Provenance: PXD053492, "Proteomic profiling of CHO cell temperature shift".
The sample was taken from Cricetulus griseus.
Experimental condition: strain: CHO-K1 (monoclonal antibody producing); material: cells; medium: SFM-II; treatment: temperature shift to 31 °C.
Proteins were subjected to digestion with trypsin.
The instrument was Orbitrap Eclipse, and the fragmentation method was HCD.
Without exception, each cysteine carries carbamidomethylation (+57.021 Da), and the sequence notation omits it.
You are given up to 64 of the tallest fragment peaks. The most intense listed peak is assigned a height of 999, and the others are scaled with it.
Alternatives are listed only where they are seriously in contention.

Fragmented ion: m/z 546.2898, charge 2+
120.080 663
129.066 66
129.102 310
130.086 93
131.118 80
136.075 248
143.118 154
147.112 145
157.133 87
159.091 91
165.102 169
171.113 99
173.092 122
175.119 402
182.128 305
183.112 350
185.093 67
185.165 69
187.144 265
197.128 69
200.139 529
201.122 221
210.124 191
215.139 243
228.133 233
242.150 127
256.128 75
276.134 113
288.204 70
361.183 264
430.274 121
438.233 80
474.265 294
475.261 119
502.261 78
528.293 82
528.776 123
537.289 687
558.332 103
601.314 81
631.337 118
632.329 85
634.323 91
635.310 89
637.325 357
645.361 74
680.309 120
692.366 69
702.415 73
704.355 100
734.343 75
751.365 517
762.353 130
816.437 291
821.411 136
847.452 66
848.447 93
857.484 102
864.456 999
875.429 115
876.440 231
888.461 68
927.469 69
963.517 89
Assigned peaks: 175.119: y1 +R, 361.183: y3 +GE, 474.265: y4 +L, 637.325: y5 +Y, 751.365: y6 +N, 864.456: y7 +L, 963.517: y8 +V, 228.133: b2 +QV, 734.343: y6-NH3, 210.124: b2-H2O, 438.233: b4-NH3, 200.139: a2, 537.289: parent-H2O^2+, 143.118: int(LG-CO), 171.113: int(LG), 136.075: immonium Y
Leading candidate: QVLNYLGER
How sure: 90%
Alternatives: none found
Modified residues: none | Chemical formula: C48H78N14O15 | Mass error: -11.0 ppm | Intensity explained: 44% | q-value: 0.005 | Neutral mass: 1090.565 Da